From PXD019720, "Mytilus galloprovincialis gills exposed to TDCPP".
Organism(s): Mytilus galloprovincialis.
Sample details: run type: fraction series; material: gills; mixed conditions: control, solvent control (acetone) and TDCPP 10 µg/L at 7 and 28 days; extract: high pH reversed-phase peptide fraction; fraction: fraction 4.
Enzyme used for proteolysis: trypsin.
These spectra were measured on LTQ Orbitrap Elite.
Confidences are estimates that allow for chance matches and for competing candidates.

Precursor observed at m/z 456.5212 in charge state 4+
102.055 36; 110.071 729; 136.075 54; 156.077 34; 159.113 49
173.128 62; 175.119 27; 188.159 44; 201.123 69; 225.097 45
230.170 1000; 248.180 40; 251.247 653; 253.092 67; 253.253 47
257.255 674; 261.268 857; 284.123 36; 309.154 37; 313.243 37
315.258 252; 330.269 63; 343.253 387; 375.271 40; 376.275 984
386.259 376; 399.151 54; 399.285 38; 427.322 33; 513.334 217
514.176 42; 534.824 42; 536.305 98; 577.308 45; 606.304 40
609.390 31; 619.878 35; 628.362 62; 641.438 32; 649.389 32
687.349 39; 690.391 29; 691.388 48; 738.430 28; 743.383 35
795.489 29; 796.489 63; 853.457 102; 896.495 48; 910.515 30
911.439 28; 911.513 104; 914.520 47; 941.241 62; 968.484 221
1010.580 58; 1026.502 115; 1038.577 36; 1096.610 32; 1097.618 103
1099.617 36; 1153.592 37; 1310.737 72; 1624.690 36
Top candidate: (+229.16)-IPK(+229.16)PGEDDHK(+229.16) (prob. 99%)
Modifications: a TMT 6/10/11-plex tag on the N-terminus, a TMT 6/10/11-plex tag on K3 and a TMT 6/10/11-plex tag on K10 | Formula: C73[13C]12H138N17[15N]3O23 | Calculated monoisotopic mass: 1822.0557 Da | Mass error: -0.0 ppm | Cleavages seen: 6 of 9 | Organism: Mytilus galloprovincialis | Observed mass: 1822.056 Da | Peptide ends: one end was not made by the enzyme
Fragment annotation: 102.055: imm. E; 110.071: imm. H; 230.170: tag ion; 284.123: PGE internal; 315.258: a1; 343.253: b1; 376.275: y1; 399.151: PGED internal; 399.285: b3^2; 513.334: y2; 514.176: PGEDD internal; 609.390: PK(+229.16)PG internal; 628.362: y3; 738.430: PK(+229.16)PGE internal; 743.383: y4; 853.457: PK(+229.16)PGED internal; 911.439: y6-H2O; 1026.502: y7; 1310.737: b8